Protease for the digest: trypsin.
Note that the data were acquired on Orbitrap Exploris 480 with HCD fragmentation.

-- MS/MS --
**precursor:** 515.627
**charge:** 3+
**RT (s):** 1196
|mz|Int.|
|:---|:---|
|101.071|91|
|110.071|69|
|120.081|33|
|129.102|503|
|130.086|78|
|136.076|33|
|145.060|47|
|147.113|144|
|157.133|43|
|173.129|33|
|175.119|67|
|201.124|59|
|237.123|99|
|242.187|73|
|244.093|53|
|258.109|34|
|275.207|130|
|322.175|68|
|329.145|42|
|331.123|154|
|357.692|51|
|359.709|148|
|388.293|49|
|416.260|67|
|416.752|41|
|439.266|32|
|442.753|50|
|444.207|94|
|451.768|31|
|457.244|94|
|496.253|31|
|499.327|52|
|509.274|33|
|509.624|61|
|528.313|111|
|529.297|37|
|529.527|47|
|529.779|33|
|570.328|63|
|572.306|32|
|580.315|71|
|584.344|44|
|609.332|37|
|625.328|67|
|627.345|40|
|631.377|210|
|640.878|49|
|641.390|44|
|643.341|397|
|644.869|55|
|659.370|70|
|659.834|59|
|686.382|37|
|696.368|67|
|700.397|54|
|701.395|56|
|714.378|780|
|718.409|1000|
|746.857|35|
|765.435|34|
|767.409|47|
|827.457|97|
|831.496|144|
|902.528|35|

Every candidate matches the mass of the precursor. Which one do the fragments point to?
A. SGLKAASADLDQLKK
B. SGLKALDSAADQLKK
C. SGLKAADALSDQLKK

It's C: SGLKAADALSDQLKK.

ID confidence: 99%
Peak identities: y1 (147.11) | y2 (275.21) | y3 (388.29) | y5 (631.38) | y6 (718.41) | y6 2+ (359.71) | y7 (831.50) | y8 (902.53) | y8 2+ (451.77) | y11 2+ (580.32) | b2 (145.06) | b6 (528.31) | b7 (643.34) | b7 2+ (322.18) | b8 (714.38) | b8 2+ (357.69) | b9 (827.46) | y1-H2O (129.10) | y1-NH3 (130.09) | y4-NH3 (499.33) | y6-H2O (700.40) | b5-H2O (439.27) | b7-H2O (625.33) | b8-H2O (696.37) | a8 (686.38) | prec-H2O 3+ (509.62) | internal LS-CO (173.13) | internal LS (201.12) | internal LK (242.19) | internal DQ (244.09) | internal AAD (258.11) | internal AADA (329.15) | internal SDQ (331.12) | internal LSDQ (444.21) | immonium Q (101.07)